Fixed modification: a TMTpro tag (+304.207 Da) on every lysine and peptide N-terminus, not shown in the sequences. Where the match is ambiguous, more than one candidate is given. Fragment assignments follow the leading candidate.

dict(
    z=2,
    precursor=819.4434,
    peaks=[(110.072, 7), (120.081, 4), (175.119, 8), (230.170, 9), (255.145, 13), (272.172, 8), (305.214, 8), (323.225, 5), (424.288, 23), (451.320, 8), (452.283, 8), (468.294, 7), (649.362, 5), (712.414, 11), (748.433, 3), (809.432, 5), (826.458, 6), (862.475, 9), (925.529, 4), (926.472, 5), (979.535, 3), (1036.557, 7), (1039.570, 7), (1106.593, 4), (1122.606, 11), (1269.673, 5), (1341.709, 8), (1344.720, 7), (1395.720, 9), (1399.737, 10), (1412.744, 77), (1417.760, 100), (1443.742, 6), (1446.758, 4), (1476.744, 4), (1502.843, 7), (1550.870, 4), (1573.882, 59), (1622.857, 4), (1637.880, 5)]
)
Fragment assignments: y1 +R = 175.119, y2 +P = 272.172, y4 +PV = 468.294, y6 +PF = 712.414, y7 +N = 826.458, y8 +V = 925.529, y9 +N = 1039.570, b1 +F = 452.283, b5 = 926.472, y2-17 = 255.145, y7-17 = 809.432, y10-64 = 1122.606, b3-64 = 649.362, b4-64 = 748.433, b5-64 = 862.475, b7-64 = 1106.593, a1 = 424.288, p = 1637.880, immonium F = 120.081, cleaved tag = 305.214
Top candidate: FM[+15.9949]NVNPFPVPR
Certainty: 99%
Mods: oxidation on M2
Chemical formula: C70[13C]7H117N17[15N]2O18S
Error: +0.1 ppm
Share of listed intensity explained: 31%
Bonds covered: 8 of 10
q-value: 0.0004

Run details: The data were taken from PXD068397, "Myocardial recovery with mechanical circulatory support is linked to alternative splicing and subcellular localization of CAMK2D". The sample originates from Homo sapiens. Protease: trypsin. Instrument: Q Exactive HF-X. The software merged each recognised isotope cluster into one peak at charge 1.